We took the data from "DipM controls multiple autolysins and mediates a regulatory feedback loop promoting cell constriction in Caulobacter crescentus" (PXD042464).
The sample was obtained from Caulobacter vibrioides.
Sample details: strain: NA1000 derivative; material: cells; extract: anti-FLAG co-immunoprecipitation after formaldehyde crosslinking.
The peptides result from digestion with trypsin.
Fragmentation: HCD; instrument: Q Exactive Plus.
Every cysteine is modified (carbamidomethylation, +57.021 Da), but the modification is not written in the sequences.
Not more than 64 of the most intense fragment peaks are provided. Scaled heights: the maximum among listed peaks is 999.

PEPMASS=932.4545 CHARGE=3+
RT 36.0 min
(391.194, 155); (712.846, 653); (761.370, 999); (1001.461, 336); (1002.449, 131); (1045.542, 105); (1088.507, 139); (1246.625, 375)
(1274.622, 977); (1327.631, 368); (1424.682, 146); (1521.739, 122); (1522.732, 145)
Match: GAFRPQVFEGGGAPPPAASPAAAANDSRE (90%)
Chemical formula: C121H183N37O40
Calculated monoisotopic mass: 2794.3423 Da
Intensity explained: 95%
Species: Caulobacter vibrioides
Measured neutral mass: 2794.342 Da
Order taken from the database: G1-A13, P16-A18, P20-D26, R28-E29
Fragment assignments:
761.370 → y16++
1274.622 → b13
712.846 → y15++
1246.625 → b27++
1327.631 → y14
1001.461 → y10
391.194 → y3
1424.682 → y15
1522.732 → y16 isotope
1088.507 → y11
1521.739 → y16